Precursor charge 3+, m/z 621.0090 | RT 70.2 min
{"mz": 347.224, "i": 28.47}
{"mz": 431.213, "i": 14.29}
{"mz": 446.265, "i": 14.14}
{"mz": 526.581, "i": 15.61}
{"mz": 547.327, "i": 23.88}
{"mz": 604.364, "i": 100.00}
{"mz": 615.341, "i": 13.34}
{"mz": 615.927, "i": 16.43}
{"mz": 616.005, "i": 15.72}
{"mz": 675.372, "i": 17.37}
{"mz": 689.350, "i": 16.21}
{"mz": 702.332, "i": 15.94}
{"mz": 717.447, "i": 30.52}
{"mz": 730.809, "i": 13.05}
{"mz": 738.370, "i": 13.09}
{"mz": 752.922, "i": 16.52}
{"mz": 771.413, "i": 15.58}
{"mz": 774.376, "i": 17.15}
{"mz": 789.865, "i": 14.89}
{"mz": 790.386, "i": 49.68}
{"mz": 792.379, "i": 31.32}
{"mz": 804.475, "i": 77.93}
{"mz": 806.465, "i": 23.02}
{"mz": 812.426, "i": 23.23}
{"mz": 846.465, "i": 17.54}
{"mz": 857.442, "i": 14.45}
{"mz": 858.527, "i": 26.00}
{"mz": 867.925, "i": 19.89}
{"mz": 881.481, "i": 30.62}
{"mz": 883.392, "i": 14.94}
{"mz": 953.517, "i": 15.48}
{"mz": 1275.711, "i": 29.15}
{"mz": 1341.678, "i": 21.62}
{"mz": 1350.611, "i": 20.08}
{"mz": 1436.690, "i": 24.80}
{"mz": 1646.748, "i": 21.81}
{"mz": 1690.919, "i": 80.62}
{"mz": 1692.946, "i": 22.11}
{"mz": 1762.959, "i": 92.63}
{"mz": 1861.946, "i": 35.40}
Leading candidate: VAGETKPSSSLSIGSIISK
How sure: high
Modifications: none
Formula: C80H141N21O29
Calculated monoisotopic mass: 1860.0204 Da
Matched intensity: 38%
Cleavages seen: 9 of 18
Protein's organism: Homo sapiens
Peptide ends: one end was not made by the enzyme
Fragment assignments: y6 = 604.364, y17 = 1690.919, y8 = 804.475, y18++ = 881.481, y7 = 717.447, y13 = 1275.711, y3 = 347.224, y15++ = 752.922, b9 = 857.442, precursor-NH3+++ = 615.341

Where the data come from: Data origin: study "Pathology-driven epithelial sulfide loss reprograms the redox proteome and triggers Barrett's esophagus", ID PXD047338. Derived from Homo sapiens. Recorded for this sample: material: esophageal biopsy. Digestion enzyme: trypsin. Data acquired on timsTOF Pro 2.